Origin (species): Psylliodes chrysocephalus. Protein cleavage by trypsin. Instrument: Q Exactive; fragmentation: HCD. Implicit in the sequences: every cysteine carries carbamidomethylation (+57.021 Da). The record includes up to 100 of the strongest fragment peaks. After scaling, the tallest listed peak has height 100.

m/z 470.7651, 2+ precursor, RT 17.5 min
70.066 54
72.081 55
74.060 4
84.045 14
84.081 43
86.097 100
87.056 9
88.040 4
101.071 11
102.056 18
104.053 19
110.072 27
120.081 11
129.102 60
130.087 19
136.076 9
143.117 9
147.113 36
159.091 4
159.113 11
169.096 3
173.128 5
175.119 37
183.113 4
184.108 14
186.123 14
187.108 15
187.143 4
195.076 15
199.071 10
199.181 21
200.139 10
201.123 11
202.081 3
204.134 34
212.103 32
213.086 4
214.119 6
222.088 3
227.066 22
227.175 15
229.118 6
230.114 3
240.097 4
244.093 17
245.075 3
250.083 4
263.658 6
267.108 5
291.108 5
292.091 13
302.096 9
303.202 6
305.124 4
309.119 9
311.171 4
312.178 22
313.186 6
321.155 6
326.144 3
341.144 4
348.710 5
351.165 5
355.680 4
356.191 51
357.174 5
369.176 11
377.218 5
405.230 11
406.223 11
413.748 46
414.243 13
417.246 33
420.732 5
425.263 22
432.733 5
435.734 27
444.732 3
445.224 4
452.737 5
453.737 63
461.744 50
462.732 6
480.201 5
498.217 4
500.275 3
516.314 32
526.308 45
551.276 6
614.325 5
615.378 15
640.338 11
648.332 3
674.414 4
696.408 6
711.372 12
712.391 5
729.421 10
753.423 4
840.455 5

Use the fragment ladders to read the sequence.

The precursor appears at m/z 470.7651 with charge 2+; its neutral mass is 939.516 Da.

y ladder (C-terminus first), start = water + proton (19.018):
y1 147.113: +128.095 = K
y2 204.134: +57.021 = G
y3 303.202: +99.068 = V
y4 417.246: +114.044 = N
y5 516.314: +99.068 = V
y6 615.378: +99.064 = V
y7 729.421: +114.043 = N
The whole peptide (MH+) lies 211.10 above the last y ion, matching possibly N + P

Beginning at a proton (1.007), read the b ions from the N-terminus:
b2 212.103: +211.096 = possibly N + P
b3 326.144: +114.041 = N

Partial sequence: [211.096 Da]NVVNVGK.

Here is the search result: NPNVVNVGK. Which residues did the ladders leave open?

211.096: NP, 211.096 by calculation
Total: 939.514 Da calculated, 939.516 Da from the precursor.

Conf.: almost certain, 99%
Peak labels: 147.113 (y_1); 204.134 (y_2); 303.202 (y_3); 417.246 (y_4); 516.314 (y_5); 615.378 (y_6); 729.421 (y_7); 212.103 (b_2); 326.144 (b_3); 129.102 (y_1-H2O); 130.087 (y_1-NH3); 186.123 (y_2-H2O); 187.108 (y_2-NH3); 712.391 (y_7-NH3); 405.230 (y_8-NH3++); 195.076 (b_2-NH3); 309.119 (b_3-NH3); 87.056 (a_1); 184.108 (a_2); 311.171 (internal-PNV); 313.186 (internal-NVV); 70.066 (Imm-P); 72.081 (Imm-V); 84.081 (Imm-K-NH3)